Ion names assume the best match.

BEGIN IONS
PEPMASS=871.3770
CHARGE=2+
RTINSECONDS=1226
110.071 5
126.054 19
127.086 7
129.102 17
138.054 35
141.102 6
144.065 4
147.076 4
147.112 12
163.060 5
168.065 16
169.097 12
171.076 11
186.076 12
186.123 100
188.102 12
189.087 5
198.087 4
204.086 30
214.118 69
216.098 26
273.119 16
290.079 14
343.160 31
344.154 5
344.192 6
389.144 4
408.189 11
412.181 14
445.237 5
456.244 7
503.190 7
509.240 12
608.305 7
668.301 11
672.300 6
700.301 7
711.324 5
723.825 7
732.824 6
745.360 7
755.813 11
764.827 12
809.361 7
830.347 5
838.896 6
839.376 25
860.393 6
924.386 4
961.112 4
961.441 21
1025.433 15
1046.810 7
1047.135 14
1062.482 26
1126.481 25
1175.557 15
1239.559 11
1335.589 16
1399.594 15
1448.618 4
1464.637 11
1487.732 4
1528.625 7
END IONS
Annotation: 147.112 y1 +K | 408.189 y4 +GGM(ox) | 509.240 y5 +T | 672.300 y6 +Y | 809.361 y7 +H | 924.386 y8 +D | 1025.433 y9 +T | 1126.481 y10 +T | 1239.559 y11 +L | 1399.594 y12 +C(cam) | 700.301 y12^2 | 1528.625 y13 +E | 764.827 y13^2 | 214.118 b2 +NV | 343.160 b3 +E | 503.190 b4 +C(cam) | 1448.618 b13 | 129.102 y1-18 | 344.192 y4-64 | 445.237 y5-64 | 608.305 y6-64 | 745.360 y7-64 | 860.393 y8-64 | 961.441 y9-64 | 1062.482 y10-64 | 1335.589 y12-64 | 668.301 y12-64^2 | 1464.637 y13-64 | 732.824 y13-64^2 | 755.813 y13-18^2 | 186.123 a2 | 839.376 precursor-64^2 | 198.087 internal TGG-18 | 216.098 internal TGG | 290.079 internal EC(cam) | 110.071 imm(H)
Top hit: NVEC(cam)LTTDHYTGGM(ox)K (prob. 0.99)
PTMs: carbamidomethylation on C4 and oxidation on M14; Formula: C71H112N20O27S2; Source protein: Ceruloplasmin (CP, P00450); Location: 696-710

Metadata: organism=Homo sapiens. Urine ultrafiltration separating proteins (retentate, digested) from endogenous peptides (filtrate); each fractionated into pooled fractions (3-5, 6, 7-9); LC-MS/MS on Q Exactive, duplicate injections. Sample conditions: material: urine; clinical group: healthy; extract: protein fraction (ultrafiltration retentate, digested); fraction: fraction 6; method: LC-MS/MS, Q Exactive. Fragmentation technique: HCD.